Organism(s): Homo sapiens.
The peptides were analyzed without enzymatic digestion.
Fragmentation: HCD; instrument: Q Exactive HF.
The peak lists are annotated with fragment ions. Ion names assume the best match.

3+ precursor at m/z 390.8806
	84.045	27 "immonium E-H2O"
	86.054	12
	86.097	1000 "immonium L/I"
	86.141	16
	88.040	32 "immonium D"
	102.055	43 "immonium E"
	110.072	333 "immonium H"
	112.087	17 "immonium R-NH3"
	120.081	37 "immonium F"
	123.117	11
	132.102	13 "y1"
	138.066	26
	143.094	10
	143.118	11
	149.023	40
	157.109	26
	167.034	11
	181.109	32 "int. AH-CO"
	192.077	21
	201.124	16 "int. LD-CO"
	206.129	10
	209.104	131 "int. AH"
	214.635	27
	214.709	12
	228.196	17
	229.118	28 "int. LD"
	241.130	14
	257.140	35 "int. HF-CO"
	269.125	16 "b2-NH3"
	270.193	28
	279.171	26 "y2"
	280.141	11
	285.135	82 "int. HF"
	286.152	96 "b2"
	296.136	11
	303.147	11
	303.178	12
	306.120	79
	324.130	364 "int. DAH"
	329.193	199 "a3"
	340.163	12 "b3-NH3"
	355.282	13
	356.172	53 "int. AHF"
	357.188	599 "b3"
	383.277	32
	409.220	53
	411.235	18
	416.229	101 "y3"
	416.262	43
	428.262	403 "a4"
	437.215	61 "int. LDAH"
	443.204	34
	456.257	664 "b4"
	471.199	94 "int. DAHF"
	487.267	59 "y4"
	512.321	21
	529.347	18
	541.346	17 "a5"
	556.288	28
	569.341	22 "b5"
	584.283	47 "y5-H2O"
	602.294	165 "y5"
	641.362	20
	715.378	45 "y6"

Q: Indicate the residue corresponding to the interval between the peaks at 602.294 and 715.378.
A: The spacing of 113.084 matches leucine or isoleucine (L/I), whose residue mass is 113.084.

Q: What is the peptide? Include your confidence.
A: REAVLDAHFL
ID confidence: 0.99
Next best: none in contention

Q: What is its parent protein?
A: Non-structural maintenance of chromosomes element 4 homolog A (NSMCE4A, Q9NXX6), residues 128 to 137.

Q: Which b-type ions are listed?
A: b2, b3, b4 and b5.

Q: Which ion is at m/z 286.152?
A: m/z 286.152 is assigned as b2, that is, the first 2 residues (RE), charge 1+.